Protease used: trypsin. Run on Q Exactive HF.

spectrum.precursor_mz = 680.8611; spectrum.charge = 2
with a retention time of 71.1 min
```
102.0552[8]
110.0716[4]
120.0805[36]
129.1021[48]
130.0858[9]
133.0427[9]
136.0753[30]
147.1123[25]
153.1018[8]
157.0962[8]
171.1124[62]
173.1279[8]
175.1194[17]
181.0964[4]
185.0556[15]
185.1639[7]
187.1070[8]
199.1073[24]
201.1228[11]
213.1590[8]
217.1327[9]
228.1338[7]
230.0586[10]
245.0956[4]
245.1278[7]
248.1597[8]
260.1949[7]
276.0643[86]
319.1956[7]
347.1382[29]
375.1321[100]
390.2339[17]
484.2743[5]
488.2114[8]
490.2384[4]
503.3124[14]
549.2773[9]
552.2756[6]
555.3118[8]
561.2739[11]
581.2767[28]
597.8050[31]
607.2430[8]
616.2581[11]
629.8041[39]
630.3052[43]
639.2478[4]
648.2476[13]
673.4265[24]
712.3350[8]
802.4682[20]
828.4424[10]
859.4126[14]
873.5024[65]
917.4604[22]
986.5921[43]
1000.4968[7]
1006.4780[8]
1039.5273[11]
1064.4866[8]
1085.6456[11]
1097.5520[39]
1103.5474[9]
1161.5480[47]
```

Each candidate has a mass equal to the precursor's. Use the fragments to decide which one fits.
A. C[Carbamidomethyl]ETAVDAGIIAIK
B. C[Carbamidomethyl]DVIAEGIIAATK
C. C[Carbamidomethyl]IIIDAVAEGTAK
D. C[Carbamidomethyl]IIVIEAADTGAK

C[Carbamidomethyl]DVIAEGIIAATK, candidate B. The b and y ion matches total 2 for A, 13 for B, 2 for C and 1 for D.

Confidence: 99%
Ion assignments:
102.06: imm(E)
129.10: y1-H2O
130.09: y1-NH3
133.04: a1
147.11: y1
248.16: y2
276.06: b2
319.20: y3
347.14: a3
375.13: b3
390.23: y4
488.21: b4
503.31: y5
673.43: y7
802.47: y8
873.50: y9
986.59: y10
1085.65: y11
Apparently also in the isolation window: TPPM[Oxidation]GWLAWER/2 at m/z 680.33, with y1 175.12, b2 199.11, y3 490.24, y4 561.27, y7 917.46, y9 1161.55